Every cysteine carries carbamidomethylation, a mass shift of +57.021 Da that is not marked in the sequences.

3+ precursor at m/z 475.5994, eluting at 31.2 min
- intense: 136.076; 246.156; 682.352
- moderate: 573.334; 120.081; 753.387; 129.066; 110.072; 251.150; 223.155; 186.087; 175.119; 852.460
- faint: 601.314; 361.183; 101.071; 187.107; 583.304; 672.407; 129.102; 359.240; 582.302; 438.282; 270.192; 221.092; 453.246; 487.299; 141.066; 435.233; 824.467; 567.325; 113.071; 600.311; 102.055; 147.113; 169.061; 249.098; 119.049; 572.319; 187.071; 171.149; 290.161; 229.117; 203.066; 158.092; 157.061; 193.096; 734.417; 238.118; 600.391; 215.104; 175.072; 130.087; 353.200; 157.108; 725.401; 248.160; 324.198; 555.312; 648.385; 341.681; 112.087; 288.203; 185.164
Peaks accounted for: 175.119 -> y1 +R, 246.156 -> y2 +A, 361.183 -> y3 +D, 573.334 -> y5 +VL, 672.407 -> y6 +V, 270.192 -> b2 +RL, 438.282 -> b4 +PA, 567.325 -> b5 +E, 682.352 -> b6 +D, 341.681 -> b6²⁺, 753.387 -> b7 +A, 852.460 -> b8 +V, 157.108 -> y1-H2O, 158.092 -> y1-NH3, 824.467 -> a8, 102.055 -> imm. E, 112.087 -> imm. R-NH3
Likeliest peptide: RLPAEDAVVLDAR
Probability correct: 99%
Alternatives: n/a
Modified residues: none
Calculated monoisotopic mass: 1423.7783 Da
Matched intensity: 36%
Bond coverage: 9 of 12
Protein match: Cobyric acid synthase (cobQ, A0A0H3C8A6)
Measured neutral mass: 1423.776 Da
Residues the ladder does not order: R1-L2, P3-A4, V9-L10

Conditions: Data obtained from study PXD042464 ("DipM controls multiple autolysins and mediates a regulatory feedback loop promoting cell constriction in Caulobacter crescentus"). Organism: Caulobacter vibrioides. Sample conditions: strain: NA1000 derivative; material: cells; extract: anti-FLAG co-immunoprecipitation after formaldehyde crosslinking. The proteins were cleaved with trypsin. The instrument in this experiment was Q Exactive Plus; ions were fragmented by HCD.